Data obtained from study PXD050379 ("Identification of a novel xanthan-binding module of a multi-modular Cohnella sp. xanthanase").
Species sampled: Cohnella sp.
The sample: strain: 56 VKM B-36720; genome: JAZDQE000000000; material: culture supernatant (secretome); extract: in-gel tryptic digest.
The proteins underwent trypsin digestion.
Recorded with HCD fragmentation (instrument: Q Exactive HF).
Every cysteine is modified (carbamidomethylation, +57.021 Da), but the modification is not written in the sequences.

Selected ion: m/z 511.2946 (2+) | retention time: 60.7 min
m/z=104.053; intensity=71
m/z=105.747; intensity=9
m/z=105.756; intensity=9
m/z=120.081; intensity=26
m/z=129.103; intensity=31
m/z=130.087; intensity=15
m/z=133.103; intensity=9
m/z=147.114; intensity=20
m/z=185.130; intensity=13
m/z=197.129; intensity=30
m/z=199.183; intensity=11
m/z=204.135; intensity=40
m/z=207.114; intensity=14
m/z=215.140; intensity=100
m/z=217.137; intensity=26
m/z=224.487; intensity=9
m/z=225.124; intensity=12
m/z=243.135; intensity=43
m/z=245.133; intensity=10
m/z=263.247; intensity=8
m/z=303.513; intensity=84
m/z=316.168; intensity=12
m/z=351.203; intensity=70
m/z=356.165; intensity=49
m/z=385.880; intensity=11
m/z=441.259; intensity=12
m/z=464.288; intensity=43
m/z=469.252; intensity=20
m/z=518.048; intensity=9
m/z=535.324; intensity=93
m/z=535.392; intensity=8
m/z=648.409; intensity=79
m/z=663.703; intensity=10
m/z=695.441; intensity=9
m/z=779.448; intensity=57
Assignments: [(147.114, "y1"), (204.135, "y2"), (351.203, "y3"), (464.288, "y4"), (535.324, "y5"), (648.409, "y6"), (779.448, "y7"), (243.135, "b2"), (129.103, "y1-H2O"), (130.087, "y1-NH3"), (225.124, "b2-H2O"), (356.165, "b3-H2O"), (469.252, "b4-H2O"), (215.140, "a2"), (185.130, "internal-LA"), (217.137, "internal-LM-CO"), (245.133, "internal-LM"), (316.168, "internal-MLA"), (104.053, "Imm-M"), (120.081, "Imm-F")]
Possible identities: {"ELMLALFGK": "99%"}
Chemical formula: C48H80N10O12S
Bond coverage: 7 of 8
Measured neutral mass: 1020.575 Da
Order not shown by the fragments: E1-L2